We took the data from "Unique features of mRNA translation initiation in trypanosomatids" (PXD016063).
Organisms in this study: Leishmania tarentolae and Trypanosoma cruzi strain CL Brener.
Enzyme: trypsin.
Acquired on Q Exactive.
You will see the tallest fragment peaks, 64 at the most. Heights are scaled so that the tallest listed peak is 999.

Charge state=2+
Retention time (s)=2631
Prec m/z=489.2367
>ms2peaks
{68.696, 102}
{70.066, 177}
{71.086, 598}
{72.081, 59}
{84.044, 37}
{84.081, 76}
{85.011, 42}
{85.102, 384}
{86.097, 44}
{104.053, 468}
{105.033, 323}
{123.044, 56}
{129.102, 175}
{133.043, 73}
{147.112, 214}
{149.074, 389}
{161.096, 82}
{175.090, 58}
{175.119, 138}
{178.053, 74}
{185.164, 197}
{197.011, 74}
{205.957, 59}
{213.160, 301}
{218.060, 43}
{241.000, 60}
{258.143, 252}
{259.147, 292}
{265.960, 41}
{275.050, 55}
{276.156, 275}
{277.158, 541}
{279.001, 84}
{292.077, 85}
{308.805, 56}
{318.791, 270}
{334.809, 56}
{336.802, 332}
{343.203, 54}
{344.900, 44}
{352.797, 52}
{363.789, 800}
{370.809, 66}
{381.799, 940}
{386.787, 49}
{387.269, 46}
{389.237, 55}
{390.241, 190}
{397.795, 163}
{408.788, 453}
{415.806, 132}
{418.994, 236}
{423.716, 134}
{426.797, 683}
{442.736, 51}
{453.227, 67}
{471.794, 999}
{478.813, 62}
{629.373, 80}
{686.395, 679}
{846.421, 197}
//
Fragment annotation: y1+ 175.119; y3+ 387.269; y6+ 629.373; y7+ 686.395; y8+ 846.421; y8++ 423.716; b2+ 292.077; immonium V 72.081; immonium Q-NH3 84.044; immonium L/I 86.097; immonium M 104.053; immonium C(cam) 133.043
Rank 1: MC[Carbamidomethyl]GGGQLVR, 90%
Mods: carbamidomethylation on C2
Elemental formula: C38H68N14O12S2
Calculated monoisotopic mass: 976.4583 Da
Precursor error: +0.6 ppm
Backbone bonds with an ion: 5 of 8
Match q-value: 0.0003
Protein match: Uncharacterized protein (Tc00.1047053509769.120, Q4DKU1)
Measured neutral mass: 976.459 Da
Order not fixed by the main ion series: G4-Q6, L7-V8